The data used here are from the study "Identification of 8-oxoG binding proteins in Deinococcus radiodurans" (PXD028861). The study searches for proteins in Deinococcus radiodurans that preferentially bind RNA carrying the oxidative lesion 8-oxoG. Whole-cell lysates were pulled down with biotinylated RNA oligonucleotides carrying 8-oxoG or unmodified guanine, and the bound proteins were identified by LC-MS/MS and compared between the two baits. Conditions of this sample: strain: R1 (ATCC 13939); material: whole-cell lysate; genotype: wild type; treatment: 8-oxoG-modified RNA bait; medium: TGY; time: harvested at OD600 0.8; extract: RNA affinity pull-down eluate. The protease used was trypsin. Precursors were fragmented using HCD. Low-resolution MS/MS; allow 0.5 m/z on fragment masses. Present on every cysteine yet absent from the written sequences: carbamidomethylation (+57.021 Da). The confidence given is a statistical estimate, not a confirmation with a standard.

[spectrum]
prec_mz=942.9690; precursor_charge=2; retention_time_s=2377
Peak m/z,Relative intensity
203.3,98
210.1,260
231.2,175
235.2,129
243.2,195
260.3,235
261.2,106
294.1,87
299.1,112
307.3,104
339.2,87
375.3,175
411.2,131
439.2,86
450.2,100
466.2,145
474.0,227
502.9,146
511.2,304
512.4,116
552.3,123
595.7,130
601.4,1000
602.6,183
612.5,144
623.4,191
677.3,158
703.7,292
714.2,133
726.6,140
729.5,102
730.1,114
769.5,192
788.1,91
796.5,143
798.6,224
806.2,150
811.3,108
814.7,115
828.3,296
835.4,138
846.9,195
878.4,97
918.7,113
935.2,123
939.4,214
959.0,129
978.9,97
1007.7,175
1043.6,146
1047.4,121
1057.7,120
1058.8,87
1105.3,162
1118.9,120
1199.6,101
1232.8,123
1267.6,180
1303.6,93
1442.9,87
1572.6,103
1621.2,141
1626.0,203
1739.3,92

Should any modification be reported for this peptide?
None.

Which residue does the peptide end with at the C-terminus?
K = lysine.

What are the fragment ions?
y2+ +LK at 260.3, y3+ +D at 375.3, y5+ +PE at 601.4, y6+ +K at 729.5, y10+ at 1199.6, b2+ +TE at 231.2, y2-NH3+ at 243.2, b7-H2O+ at 796.5, b11-NH3+ at 1267.6, a2+ at 203.3, y5+ M+1 at 602.6

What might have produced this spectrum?
TELNNNQDQVKPEDLK
Estimated confidence: confident
Other contenders: none found